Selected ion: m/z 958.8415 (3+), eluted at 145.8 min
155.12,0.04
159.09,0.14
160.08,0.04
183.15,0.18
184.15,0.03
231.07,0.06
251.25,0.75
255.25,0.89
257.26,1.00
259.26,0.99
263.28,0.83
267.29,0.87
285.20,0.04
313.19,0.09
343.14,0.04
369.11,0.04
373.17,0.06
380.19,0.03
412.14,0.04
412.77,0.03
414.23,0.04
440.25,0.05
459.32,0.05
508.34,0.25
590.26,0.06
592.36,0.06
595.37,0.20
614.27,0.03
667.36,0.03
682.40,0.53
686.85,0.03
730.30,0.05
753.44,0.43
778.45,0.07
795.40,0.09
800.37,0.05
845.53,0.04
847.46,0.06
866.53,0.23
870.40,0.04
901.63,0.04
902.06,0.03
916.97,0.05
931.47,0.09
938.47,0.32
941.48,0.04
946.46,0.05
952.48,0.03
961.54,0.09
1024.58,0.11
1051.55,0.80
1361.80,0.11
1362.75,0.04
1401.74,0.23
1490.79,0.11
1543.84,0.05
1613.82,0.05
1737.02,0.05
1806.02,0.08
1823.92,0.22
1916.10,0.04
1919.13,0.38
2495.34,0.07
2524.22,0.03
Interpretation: (tmtpro)-LSSWC(cam)IPLTGAASSDSALASSGK(tmtpro) (secure, 99%)
Modified residues: a TMTpro tag on the N-terminus, carbamidomethylation on C5 and a TMTpro tag on K23
Monoisotopic mass: 2873.5090 Da
Cleavages seen: 13 of 22
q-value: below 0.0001
Precursor neutral mass: 2873.503 Da
Stretches of unproven order: L1-S3, P7-L8, G10-A11, A12-D15, S16-A17, G22-K23
Assigned peaks: 508.34 is y(2) +GK(tmtpro); 595.37 is y(3) +S; 682.40 is y(4) +S; 753.44 is y(5) +A; 866.53 is y(6) +L; 1024.58 is y(8) +SA; 1613.82 is y(15); 592.36 is b(3) +(tmtpro)-LSS; 778.45 is b(4) +W; 938.47 is b(5) +C(cam); 1051.55 is b(6) +I; 1362.75 is b(9) +PLT; 1490.79 is b(11) +GA; 1401.74 is b(10)-H2O; 1543.84 is b(12)-H2O; 440.25 is internal-PLTGA

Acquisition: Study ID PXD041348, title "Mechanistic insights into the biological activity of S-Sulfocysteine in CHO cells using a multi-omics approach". In terms of species, the sample is from Cricetulus griseus. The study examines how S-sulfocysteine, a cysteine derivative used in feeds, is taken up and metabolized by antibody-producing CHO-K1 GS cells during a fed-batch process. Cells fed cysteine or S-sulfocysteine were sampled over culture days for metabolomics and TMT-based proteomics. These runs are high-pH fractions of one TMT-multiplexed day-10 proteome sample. Conditions of this sample: run type: fraction series; strain: CHO-K1 GS; material: cells; extract: tryptic peptides, high pH reversed-phase fraction; fraction: fraction 4. For digestion, trypsin was used. Instrument | timsTOF Pro.